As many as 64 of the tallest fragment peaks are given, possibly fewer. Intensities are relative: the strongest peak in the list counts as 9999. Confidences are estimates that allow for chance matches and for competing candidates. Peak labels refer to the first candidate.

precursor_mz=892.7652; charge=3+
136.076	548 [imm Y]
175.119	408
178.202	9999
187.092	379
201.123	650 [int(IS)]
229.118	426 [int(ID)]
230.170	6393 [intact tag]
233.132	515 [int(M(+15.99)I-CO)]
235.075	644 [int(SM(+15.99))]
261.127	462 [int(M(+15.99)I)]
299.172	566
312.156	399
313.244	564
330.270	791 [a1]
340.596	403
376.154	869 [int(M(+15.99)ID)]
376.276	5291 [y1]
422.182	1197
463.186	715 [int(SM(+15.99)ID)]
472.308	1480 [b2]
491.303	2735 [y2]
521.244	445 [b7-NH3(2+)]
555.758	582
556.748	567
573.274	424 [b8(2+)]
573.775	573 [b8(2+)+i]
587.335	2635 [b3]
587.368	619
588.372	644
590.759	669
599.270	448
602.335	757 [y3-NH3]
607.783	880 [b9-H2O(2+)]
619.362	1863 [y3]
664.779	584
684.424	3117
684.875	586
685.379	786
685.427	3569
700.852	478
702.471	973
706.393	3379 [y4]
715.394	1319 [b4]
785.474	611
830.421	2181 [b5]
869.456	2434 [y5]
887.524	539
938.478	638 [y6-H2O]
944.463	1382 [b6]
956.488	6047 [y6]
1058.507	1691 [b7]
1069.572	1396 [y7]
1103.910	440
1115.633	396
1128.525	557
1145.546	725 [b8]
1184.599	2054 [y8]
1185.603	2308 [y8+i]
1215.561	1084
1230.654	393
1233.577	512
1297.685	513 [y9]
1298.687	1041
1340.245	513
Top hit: K(+229.16)NDQDNNSSM(+15.99)IDISYSQDK(+229.16), probability 99%
PTMs: a TMT 6/10/11-plex tag on K1, oxidation on M10 and a TMT 6/10/11-plex tag on K19
Elemental formula: C104[13C]8H180N28[15N]2O43S
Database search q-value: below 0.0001
Protein's organism: Mus musculus

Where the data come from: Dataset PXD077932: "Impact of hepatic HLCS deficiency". The sample was sourced from Mus musculus. Conditions of this sample: run type: fraction series; material: liver; genotype: Hlcs floxed; time: 24 h fasted; tmt mix: eGFP-injected control and iCre-injected Hlcs liver knockout; fraction: 21. Digested with trypsin. Run on Orbitrap Fusion Lumos, fragmented with HCD.